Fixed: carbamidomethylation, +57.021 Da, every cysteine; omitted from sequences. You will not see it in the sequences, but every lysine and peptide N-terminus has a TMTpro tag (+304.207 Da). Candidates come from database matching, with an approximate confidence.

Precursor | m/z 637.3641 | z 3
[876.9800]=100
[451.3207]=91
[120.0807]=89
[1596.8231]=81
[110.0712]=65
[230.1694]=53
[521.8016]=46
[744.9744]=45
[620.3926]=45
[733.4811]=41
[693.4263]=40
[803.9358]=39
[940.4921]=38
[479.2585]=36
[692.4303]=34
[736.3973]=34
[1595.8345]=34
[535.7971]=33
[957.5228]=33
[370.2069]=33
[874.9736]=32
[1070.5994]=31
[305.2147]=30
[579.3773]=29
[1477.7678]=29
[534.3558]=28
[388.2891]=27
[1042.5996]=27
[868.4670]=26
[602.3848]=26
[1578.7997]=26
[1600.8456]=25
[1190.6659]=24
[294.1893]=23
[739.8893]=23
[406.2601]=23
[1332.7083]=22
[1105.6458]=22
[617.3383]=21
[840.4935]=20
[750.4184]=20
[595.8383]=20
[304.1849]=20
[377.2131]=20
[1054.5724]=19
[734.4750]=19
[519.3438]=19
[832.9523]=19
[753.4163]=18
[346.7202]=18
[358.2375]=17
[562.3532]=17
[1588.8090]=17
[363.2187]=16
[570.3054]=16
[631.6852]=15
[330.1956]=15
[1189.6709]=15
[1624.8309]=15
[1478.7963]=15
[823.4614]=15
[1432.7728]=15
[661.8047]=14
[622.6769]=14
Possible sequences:
1) RYEFGIFNQK [confident, 99%]
Modifications: only the fixed ones; Elemental formula: C77[13C]14H138N18[15N]4O22; Monoisotopic mass: 1909.0707 Da; Explained intensity: 33%; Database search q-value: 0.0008; Measured neutral mass: 1909.070 Da; Cleavage: one end was not made by the enzyme; Residues the ladder does not order: R1-E3, F4-G5
Peak labels:
451.32 y1 +K
579.38 y2 +Q
693.43 y3 +N
840.49 y4 +F
753.42 b3 +RYE
377.21 b3^2
957.52 b5 +FG
479.26 b5^2
1070.60 b6 +I
535.80 b6^2
562.35 y2-NH3
823.46 y4-NH3
304.18 b2-NH3^2
736.40 b3-NH3
940.49 b5-NH3
1042.60 a6
631.69 precursor-NH3^3
120.08 Imm-F
305.21 whole tag

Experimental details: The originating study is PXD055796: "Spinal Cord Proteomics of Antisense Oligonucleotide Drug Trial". The sample material stems from Homo sapiens. Experimental condition: run type: fraction series; material: spinal cord tissue; extract: high-pH reversed-phase peptide fraction; fraction: 23. Proteins were proteolysed with trypsin. Fragmentation: HCD; instrument: Orbitrap Astral.